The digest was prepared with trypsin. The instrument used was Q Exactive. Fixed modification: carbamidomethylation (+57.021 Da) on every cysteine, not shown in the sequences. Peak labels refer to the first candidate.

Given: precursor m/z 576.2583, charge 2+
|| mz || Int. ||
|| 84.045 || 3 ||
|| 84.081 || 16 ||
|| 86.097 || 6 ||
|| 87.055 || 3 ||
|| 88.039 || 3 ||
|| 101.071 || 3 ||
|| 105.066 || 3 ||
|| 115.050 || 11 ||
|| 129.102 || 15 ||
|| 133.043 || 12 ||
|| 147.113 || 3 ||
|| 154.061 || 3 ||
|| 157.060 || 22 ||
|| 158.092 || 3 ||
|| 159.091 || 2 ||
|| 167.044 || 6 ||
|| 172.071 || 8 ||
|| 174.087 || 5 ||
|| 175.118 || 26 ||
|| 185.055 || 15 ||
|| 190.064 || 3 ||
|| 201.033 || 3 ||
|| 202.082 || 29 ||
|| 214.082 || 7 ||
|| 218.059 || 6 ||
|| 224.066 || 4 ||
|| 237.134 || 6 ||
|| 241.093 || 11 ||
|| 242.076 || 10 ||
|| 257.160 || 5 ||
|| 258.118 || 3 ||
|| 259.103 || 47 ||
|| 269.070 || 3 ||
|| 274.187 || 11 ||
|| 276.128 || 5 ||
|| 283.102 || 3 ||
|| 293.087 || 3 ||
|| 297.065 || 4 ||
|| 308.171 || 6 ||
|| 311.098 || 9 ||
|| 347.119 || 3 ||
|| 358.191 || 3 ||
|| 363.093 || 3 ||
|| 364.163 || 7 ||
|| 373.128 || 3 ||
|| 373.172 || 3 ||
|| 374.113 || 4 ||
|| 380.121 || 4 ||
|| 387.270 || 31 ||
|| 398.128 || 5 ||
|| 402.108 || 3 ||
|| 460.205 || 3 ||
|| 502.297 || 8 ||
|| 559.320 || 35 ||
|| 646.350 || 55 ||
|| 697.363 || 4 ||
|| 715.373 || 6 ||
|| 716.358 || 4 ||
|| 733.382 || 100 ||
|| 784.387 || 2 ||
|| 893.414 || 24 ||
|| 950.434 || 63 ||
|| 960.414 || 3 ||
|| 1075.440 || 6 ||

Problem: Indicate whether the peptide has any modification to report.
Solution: No, nothing to report.

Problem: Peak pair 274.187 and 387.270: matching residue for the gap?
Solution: The residue matching the gap of 113.083 is leucine or isoleucine (L/I), residue mass 113.084.

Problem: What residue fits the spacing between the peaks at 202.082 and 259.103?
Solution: The residue mass of glycine (G) is 57.021, which matches the gap of 57.021.

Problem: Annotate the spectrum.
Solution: 175.118 (y1 +R) | 274.187 (y2 +V) | 387.270 (y3 +I) | 502.297 (y4 +D) | 559.320 (y5 +G) | 646.350 (y6 +S) | 733.382 (y7 +S) | 893.414 (y8 +C) | 950.434 (y9 +G) | 202.082 (b2 +SN) | 259.103 (b3 +G) | 158.092 (y1-NH3) | 257.160 (y2-NH3) | 715.373 (y7-H2O) | 716.358 (y7-NH3) | 358.191 (y7-H2O++) | 185.055 (b2-NH3) | 241.093 (b3-H2O) | 242.076 (b3-NH3) | 402.108 (b4-NH3) | 174.087 (a2) | 172.071 (internal NG) | 190.064 (internal GC-CO) | 218.059 (internal GC) | 347.119 (internal SSGD) | 373.172 (internal SGDI) | 86.097 (imm. L/I) | 87.055 (imm. N) | 88.039 (imm. D) | 133.043 (imm. C(cam))

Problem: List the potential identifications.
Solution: SNGCSSGDIVR [99%]